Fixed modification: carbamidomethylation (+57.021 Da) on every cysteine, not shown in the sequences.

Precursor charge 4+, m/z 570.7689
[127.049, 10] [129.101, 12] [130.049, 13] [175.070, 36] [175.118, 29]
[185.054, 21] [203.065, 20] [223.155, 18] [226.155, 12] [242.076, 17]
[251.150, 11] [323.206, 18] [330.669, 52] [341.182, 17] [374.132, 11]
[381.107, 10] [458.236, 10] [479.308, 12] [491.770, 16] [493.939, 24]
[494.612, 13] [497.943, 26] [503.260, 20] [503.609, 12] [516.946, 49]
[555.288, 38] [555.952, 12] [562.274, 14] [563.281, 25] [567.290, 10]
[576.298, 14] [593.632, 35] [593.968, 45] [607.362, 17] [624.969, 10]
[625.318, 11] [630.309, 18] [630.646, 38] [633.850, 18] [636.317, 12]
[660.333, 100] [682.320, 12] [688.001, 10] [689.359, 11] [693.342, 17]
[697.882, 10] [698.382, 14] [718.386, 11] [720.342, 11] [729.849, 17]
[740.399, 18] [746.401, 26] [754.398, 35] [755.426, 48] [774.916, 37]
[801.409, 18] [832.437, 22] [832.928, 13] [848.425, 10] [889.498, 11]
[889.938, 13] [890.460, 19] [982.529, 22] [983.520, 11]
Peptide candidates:
- DSGNQDDGPQQRPPKPGGHHR | 0.99
Modified residues: none | Elemental formula: C92H142N36O33 | Calculated mass: 2279.0540 Da | Mass error: -3.3 ppm | Share of listed intensity explained: 58% | Cleavages seen: 12 of 20 | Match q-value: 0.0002 | Taxon: Homo sapiens | Measured neutral mass: 2279.046 Da
Annotated peaks:
[127.049, 10](none) [129.101, 12](none) [130.049, 13](none) [175.070, 36](a2) [175.118, 29](y1)
[185.054, 21](b2-H2O) [203.065, 20](b2) [223.155, 18](none) [226.155, 12](internal-PK) [242.076, 17](b3-H2O)
[251.150, 11](none) [323.206, 18](internal-PPK) [330.669, 52](y6^2+) [341.182, 17](none) [374.132, 11](b4)
[381.107, 10](none) [458.236, 10](none) [479.308, 12](internal-RPPK) [491.770, 16](y9^2+) [493.939, 24](none)
[494.612, 13](none) [497.943, 26](y13^3+) [503.260, 20](none) [503.609, 12](none) [516.946, 49](y14^3+)
[555.288, 38](y15^3+) [555.952, 12](none) [562.274, 14](none) [563.281, 25](y5) [567.290, 10](none)
[576.298, 14](none) [593.632, 35](y16^3+) [593.968, 45](y16^3+ 13C) [607.362, 17](none) [624.969, 10](none)
[625.318, 11](none) [630.309, 18](none) [630.646, 38](none) [633.850, 18](y11^2+) [636.317, 12](y17^3+)
[660.333, 100](y6) [682.320, 12](none) [688.001, 10](none) [689.359, 11](y12-NH3^2+) [693.342, 17](y19^3+)
[697.882, 10](y12^2+) [698.382, 14](y12^2+ 13C) [718.386, 11](none) [720.342, 11](none) [729.849, 17](none)
[740.399, 18](none) [746.401, 26](y13^2+) [754.398, 35](none) [755.426, 48](none) [774.916, 37](y14^2+)
[801.409, 18](none) [832.437, 22](y15^2+) [832.928, 13](none) [848.425, 10](none) [889.498, 11](none)
[889.938, 13](y16^2+) [890.460, 19](none) [982.529, 22](y9) [983.520, 11](none)

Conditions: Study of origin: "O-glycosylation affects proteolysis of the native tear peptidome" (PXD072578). The sample was prepared from Homo sapiens. Recorded for this sample: material: tear fluid; extract: endogenous peptides (10 kDa filtrate). Which protease was used? None; the peptides were measured undigested. The spectra come from Orbitrap Eclipse, and fragmentation was by HCD.